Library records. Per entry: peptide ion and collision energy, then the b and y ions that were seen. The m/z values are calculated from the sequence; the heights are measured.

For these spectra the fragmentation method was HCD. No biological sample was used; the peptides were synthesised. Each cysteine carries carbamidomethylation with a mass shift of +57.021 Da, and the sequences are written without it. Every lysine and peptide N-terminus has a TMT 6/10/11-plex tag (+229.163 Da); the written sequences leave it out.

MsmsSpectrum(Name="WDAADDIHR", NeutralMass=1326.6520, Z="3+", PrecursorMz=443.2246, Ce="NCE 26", masses=[602.314, 531.276, 655.316, 312.178, 540.289, 903.405, 673.351, 328.162, 425.262, 213.135, 270.648, 726.353, 175.119, 363.680, 788.378, 156.593, 399.199, 1016.489, 416.250, 577.277, 797.390], heights=[999, 709, 709, 430, 390, 370, 270, 260, 260, 210, 210, 190, 180, 160, 140, 90, 80, 50, 30, 20, 10], ann=["b(3)", "b(2)", "y(5)", "y(2)", "y(4)", "b(6)", "b(4)", "y(5)^2+", "y(3)", "y(3)^2+", "y(4)^2+", "y(6)", "y(1)", "y(6)^2+", "b(5)", "y(2)^2+", "y(7)^2+", "b(7)", "b(1)", "b(8)^2+", "y(7)"])

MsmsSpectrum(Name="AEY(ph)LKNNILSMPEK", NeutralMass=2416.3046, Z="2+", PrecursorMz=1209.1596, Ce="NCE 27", masses=[1160.655, 602.371, 820.444, 376.276, 733.412, 933.528, 1815.948, 430.250, 786.364, 994.538, 1021.525, 1046.612, 1143.622, 1274.698, 1371.707, 1597.875, 301.207, 1059.060, 1484.792], heights=[999, 440, 120, 110, 80, 50, 30, 20, 20, 20, 20, 20, 20, 20, 20, 20, 10, 10, 10], ann=["y(8)", "y(3)", "y(5)", "y(1)", "y(4)", "y(6)", "b(11)", "b(2)", "b(4)", "y(12)^2+", "b(13)^2+", "y(7)", "b(5)", "y(9)", "b(7)", "b(9)", "b(1)", "y(13)^2+", "b(8)"])

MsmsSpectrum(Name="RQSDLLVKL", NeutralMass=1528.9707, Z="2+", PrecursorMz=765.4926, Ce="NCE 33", masses=[716.389, 814.596, 699.945, 386.271, 489.360, 1144.714, 588.428, 1041.625, 701.512, 942.557, 1016.655, 829.473, 514.330, 929.623], heights=[999, 809, 629, 250, 220, 120, 110, 110, 100, 60, 50, 40, 30, 20], ann=["b(4)", "y(5)", "b(8)^2+", "b(1)", "y(2)", "y(8)", "y(3)", "b(7)", "y(4)", "b(6)", "y(7)", "b(5)", "b(2)", "y(6)"])

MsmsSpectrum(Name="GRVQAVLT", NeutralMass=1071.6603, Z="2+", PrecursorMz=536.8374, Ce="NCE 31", masses=[477.308, 420.766, 840.525, 371.232, 233.150, 120.066, 335.714, 741.457, 953.609, 542.361, 443.293, 670.420], heights=[999, 779, 220, 190, 160, 80, 70, 70, 50, 30, 20, 20], ann=["b(7)^2+", "b(6)^2+", "b(6)", "b(5)^2+", "y(2)", "y(1)", "b(4)^2+", "b(5)", "b(7)", "b(3)", "b(2)", "b(4)"])